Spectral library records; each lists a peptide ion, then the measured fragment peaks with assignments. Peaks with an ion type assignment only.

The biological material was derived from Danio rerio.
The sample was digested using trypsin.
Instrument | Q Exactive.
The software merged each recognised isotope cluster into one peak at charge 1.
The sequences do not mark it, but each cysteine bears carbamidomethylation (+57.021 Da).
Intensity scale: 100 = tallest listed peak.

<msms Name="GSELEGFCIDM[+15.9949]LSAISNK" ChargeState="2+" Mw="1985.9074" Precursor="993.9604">
<moz>102.055 120.081 127.050 129.102 130.086 145.061 147.113 187.071 202.082 215.139 243.133 256.093 261.156 274.103 300.155 348.188 359.190 369.177 376.153 387.188 461.273 488.233 498.218 516.225 532.309 536.181 619.341 720.325 732.424 815.462 857.407 879.457 977.466 1107.567 1203.601 1267.592</moz>
<RelativeIntensity>23 44 30 39 11 16 25 10 6 11 20 73 22 59 9 100 8 6 12 21 28 6 11 7 27 5 38 6 7 5 7 7 6 16 23 49</RelativeIntensity>
<ann>"Imm-E" "Imm-F" "b2-H2O" "y1-H2O" "y1-NH3" "b2" "y1" "EG internal" "SN internal" "EL-CO internal" "EL internal" "b3-H2O" "y2" "b3" "LEG internal" "y3" "a4" "b4-H2O" "IDM[+15.9949] internal" "b4" "y4" "a5" "b5-H2O" "b5" "y5" "CIDM[+15.9949] internal" "y6" "b7" "y7" "y8-CH4SO" "y15++" "y8" "y9-NH3" "y10" "y11-CH4SO" "y11"</ann>
</msms>
Match probability: 99%

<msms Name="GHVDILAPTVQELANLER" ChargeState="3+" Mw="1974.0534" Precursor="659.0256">
<moz>101.071 102.055 110.071 171.113 173.128 175.119 181.097 183.112 195.088 199.108 200.139 201.123 215.139 228.134 229.117 243.133 258.107 294.156 304.161 409.180 417.247 493.272 522.267 531.289 602.325 635.349 678.389 706.386 715.409 844.453 886.474 904.495 954.496 955.482 972.510 1172.615</moz>
<RelativeIntensity>11 17 19 21 52 33 24 10 20 11 11 33 10 14 18 8 12 8 6 18 9 10 27 26 65 38 9 100 52 68 15 14 23 14 61 9</RelativeIntensity>
<ann>"Imm-Q" "Imm-E" "Imm-H" "PT-CO internal" "TV-CO internal" "y1" "PT-H2O internal" "TV-H2O internal" "b2" "PT internal" "VQ-CO internal" "TV internal" "EL-CO internal" "VQ internal" "DI internal" "EL internal" "QE internal" "b3" "y2" "b4" "y3" "b10-H2O++" "b5" "y4" "y5" "b6" "a7" "b7" "y6" "y7" "b9-H2O" "b9" "y8-H2O" "y8-NH3" "y8" "y10"</ann>
</msms>
Match probability: 99%

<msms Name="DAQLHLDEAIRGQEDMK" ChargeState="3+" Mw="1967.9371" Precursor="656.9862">
<moz>101.071 102.055 104.053 110.072 129.102 130.086 147.113 157.133 159.077 185.128 187.071 223.154 251.150 260.143 278.153 314.169 315.130 428.215 565.265 588.786 788.884 837.886 1291.592 1404.677 1541.733 1654.822 1691.794 1764.853 1853.909 1968.931</moz>
<RelativeIntensity>56 9 11 51 48 30 63 7 29 7 28 16 28 6 78 7 37 6 12 15 11 9 9 36 96 30 69 22 17 100</RelativeIntensity>
<ann>"Imm-Q" "Imm-E" "Imm-M" "Imm-H" "y1-H2O" "y1-NH3" "y1" "AI-CO internal" "a2" "AI internal" "b2" "LH-CO internal" "LH internal" "y2-H2O" "y2" "EAI internal" "b3" "b4" "b5" "y10++" "b14++" "b15-NH3++" "y11" "y12" "y13" "y14" "b15" "y15-H2O" "y16" "precursor"</ann>
</msms>
Match probability: 99%

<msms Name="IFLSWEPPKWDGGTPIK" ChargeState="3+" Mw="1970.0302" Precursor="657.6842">
<moz>102.055 120.081 129.102 130.086 147.113 159.092 173.128 183.149 201.123 211.144 226.154 233.165 246.124 260.197 261.160 274.119 316.128 323.207 348.191 357.250 369.192 374.241 387.201 403.161 516.247 572.341 624.310 687.362 755.882 1098.593 1177.629 1195.645 1306.680 1597.801 1692.865 1710.884</moz>
<RelativeIntensity>1 35 7 5 10 13 3 4 4 2 3 42 4 1 26 10 2 4 2 8 6 2 1 4 2 6 2 2 2 11 5 100 8 19 2 24</RelativeIntensity>
<ann>"Imm-E" "Imm-F" "y1-H2O" "y1-NH3" "y1" "Imm-W" "LS-CO internal" "PI-CO internal" "LS internal" "PI internal" "PK internal" "a2" "SW-CO internal" "y2" "b2" "SW internal" "WE internal" "PPK internal" "FLS internal" "y3" "LSW-H2O internal" "b3" "LSW internal" "SWE internal" "LSWE internal" "y6" "PPKWD internal" "y7" "y13++" "b9" "y11-H2O" "y11" "y12-H2O" "y14" "y15-H2O" "y15"</ann>
</msms>
Match probability: 99%

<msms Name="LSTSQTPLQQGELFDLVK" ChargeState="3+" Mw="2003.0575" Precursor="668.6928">
<moz>101.071 102.055 120.081 129.102 130.086 147.113 173.128 183.113 183.149 187.071 201.123 211.144 216.098 229.118 233.165 242.149 246.181 261.158 284.160 317.145 339.203 359.266 376.187 467.259 474.296 517.261 600.295 618.310 621.359 734.444 828.444 863.483 920.508 1048.562 1141.586 1158.609 1176.615 1386.752</moz>
<RelativeIntensity>67 19 100 35 24 58 25 10 35 15 29 27 15 11 10 9 18 10 15 13 35 17 27 11 14 14 31 25 42 43 13 13 91 39 20 28 12 30</RelativeIntensity>
<ann>"Imm-Q" "Imm-E" "Imm-F" "y1-H2O" "y1-NH3" "y1" "a2" "b2-H2O" "PL-CO internal" "GE internal" "b2" "PL internal" "SQ internal" "DL internal" "LF-CO internal" "LQ internal" "y2" "LF internal" "b3-H2O" "TSQ internal" "PLQ internal" "y3" "LFD internal" "PLQQ internal" "y4" "b5" "b6-H2O" "b6" "y5" "y6" "b8" "y7" "y8" "y9" "b11" "y10-H2O" "y10" "y12"</ann>
</msms>
Match probability: 99%